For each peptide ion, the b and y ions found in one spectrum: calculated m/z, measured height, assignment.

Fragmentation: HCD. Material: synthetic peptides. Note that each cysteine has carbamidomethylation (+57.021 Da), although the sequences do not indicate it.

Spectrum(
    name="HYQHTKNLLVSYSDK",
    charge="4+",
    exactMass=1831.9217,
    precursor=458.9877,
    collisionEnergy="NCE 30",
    peak_list=[(147.113, 3088, "y1"), (256.621, 140, "y4(2+)"), (262.140, 1896, "y2"), (283.627, 303, "b4(2+)"), (300.137, 418, "y5(2+)"), (301.130, 1074, "b2"), (334.151, 203, "b5(2+)"), (341.510, 231, "b8(3+)"), (349.172, 5020, "y3"), (379.205, 358, "b9(3+)"), (398.198, 531, "b6(2+)"), (429.188, 486, "b3"), (455.220, 2111, "b7(2+)"), (511.762, 5347, "b8(2+)"), (566.247, 313, "b4"), (568.304, 5244, "b9(2+)"), (599.267, 10000, "y5"), (617.838, 296, "b10(2+)"), (634.348, 628, "y11(2+)"), (661.354, 225, "b11(2+)"), (667.295, 299, "b5"), (698.336, 5132, "y6"), (795.390, 305, "b6"), (811.420, 209, "y7")]
)

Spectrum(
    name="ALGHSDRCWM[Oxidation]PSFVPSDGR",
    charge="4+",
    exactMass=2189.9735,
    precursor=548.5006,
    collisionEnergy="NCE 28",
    peak_list=[(175.119, 111, "y1"), (185.128, 93, "b2"), (232.140, 1591, "y2"), (242.150, 234, "b3"), (266.130, 4490, "y5(2+)"), (315.664, 176, "y6(2+)"), (347.167, 456, "y3"), (379.209, 90, "b4"), (410.843, 436, "b10(3+)"), (434.199, 1553, "y4"), (472.205, 502, "b12(3+)"), (531.252, 10000, "y5"), (615.761, 3687, "b10(2+)"), (630.321, 408, "y6"), (664.287, 171, "b11(2+)"), (707.803, 2358, "b12(2+)"), (777.389, 478, "y7"), (781.337, 2179, "b13(2+)"), (830.872, 513, "b14(2+)"), (897.400, 67, "b8"), (1083.479, 83, "b9"), (1230.514, 495, "b10")]
)

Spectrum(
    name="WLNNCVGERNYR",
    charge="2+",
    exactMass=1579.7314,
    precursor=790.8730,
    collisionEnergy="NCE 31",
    peak_list=[(175.119, 10000, "y1"), (300.171, 1921, "b2"), (452.225, 1783, "y3"), (608.326, 1552, "y4"), (641.291, 2549, "y10(2+)"), (697.833, 1495, "y11(2+)"), (1281.575, 1225, "y10"), (1406.627, 2839, "b11")]
)

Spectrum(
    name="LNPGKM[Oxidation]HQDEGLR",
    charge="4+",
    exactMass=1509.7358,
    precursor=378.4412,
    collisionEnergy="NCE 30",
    peak_list=[(175.119, 5586, "y1"), (228.134, 2350, "b2"), (288.203, 5977, "y2"), (345.224, 4773, "y3"), (396.193, 339, "y10(3+)"), (427.709, 1848, "y7(2+)"), (428.544, 10000, "y11(3+)"), (501.227, 1120, "y8(2+)"), (565.275, 1214, "y9(2+)"), (589.294, 4583, "y5"), (593.785, 4341, "y10(2+)"), (642.312, 2793, "y11(2+)"), (717.353, 2705, "y6"), (854.411, 1982, "y7")]
)

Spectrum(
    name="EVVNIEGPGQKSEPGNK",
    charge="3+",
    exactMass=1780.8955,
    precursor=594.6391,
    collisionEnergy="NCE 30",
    peak_list=[(147.113, 1838, "y1"), (229.118, 4602, "b2"), (261.156, 640, "y2"), (328.187, 663, "b3"), (415.230, 5210, "y4"), (521.270, 2037, "y10(2+)"), (549.781, 8589, "y11(2+)"), (614.302, 10000, "y12(2+)"), (631.305, 850, "y6"), (670.844, 5400, "y13(2+)"), (684.344, 933, "b13(2+)"), (727.865, 9531, "y14(2+)"), (759.400, 822, "y7"), (777.400, 8857, "y15(2+)"), (1041.532, 1349, "y10"), (1098.554, 1674, "y11")]
)